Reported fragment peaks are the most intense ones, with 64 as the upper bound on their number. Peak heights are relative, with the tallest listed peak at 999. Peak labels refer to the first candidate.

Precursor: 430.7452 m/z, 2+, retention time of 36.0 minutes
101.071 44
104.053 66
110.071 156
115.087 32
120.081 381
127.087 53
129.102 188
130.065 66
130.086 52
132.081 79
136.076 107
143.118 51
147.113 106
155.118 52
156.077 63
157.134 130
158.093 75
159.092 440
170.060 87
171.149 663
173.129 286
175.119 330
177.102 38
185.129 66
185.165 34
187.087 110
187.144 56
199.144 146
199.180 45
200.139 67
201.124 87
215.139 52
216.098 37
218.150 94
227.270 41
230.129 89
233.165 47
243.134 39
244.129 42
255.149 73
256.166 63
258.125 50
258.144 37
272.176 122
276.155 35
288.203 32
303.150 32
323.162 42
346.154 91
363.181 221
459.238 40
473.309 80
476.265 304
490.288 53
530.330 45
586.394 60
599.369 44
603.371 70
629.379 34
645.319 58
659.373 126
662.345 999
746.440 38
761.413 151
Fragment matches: 104.053 imm M | 158.093 y1-NH3 | 159.092 imm W | 171.149 a2 | 175.119 y1 | 199.144 b2 | 323.162 y5-NH3++ | 346.154 y3-NH3 | 363.181 y3 | 459.238 y4-NH3 | 476.265 y4 | 645.319 y5-NH3 | 662.345 y5 | 761.413 y6
First choice: VVWLGMR
ID confidence: 99%
Molecular formula: C40H65N11O8S; Calculated mass: 859.4738 Da; Mass error: +2.3 ppm; Cleavages seen: 5 of 6; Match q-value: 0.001; Measured neutral mass: 859.476 Da

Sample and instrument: Protein cleavage by trypsin. Precursor fragmentation: HCD.